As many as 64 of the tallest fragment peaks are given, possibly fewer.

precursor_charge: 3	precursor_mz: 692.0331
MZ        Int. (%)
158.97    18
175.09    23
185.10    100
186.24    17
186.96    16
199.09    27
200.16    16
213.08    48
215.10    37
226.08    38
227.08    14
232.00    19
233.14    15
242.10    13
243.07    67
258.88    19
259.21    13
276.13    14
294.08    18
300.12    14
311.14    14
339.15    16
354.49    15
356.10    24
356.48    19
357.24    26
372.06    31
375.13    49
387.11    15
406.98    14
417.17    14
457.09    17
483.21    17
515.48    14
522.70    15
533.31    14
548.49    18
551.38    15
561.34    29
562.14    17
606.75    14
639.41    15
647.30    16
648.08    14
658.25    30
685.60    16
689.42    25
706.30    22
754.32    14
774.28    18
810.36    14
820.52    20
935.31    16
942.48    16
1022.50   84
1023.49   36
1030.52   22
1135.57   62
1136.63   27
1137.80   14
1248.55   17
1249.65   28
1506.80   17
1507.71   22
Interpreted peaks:
m/z 175.09: y(1)
m/z 276.13: y(2)
m/z 375.13: y(3)
m/z 561.34: y(5)
m/z 689.42: y(6)
m/z 820.52: y(7)
m/z 935.31: y(8)
m/z 1022.50: y(9)
m/z 1135.57: y(10)
m/z 1248.55: y(11)
m/z 417.17: y(11)+++
m/z 1506.80: y(13)
m/z 754.32: y(13)++
m/z 810.36: y(14)++
m/z 213.08: b(2)
m/z 357.24: y(3)-H2O
m/z 551.38: b(5)-NH3
m/z 185.10: a(2)
m/z 1023.49: y(9) M+1
m/z 1136.63: y(10) M+1
Candidates:
* VLNQLEELLSDMKADVTR (near certain, 99%)
Theoretical neutral mass: 2073.0776 Da | Precursor error: -0.1 ppm | Cleavages seen: 13 of 17 | Neutral mass: 2073.077 Da

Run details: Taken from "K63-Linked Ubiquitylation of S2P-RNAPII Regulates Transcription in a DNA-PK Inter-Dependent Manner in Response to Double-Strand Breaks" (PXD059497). The sample was sourced from Homo sapiens. Cell lysis, immunoprecipitation with anti-S2P-RNAPII or IgG, on-bead digestion; EvoSep ONE LC coupled to Orbitrap Fusion Lumos with FAIMS Pro, label-free quantitation. Sample conditions: strain: U2OS; material: cell lysate immunoprecipitate; treatment: neocarzinostatin; time: 2 h; antibody: S2P-RNAPII; extract: immunoprecipitation, on-bead digestion. Protease: trypsin. The instrument in this experiment was Orbitrap Fusion Lumos; ions were fragmented by HCD. Fragment m/z values are accurate only to about 0.5.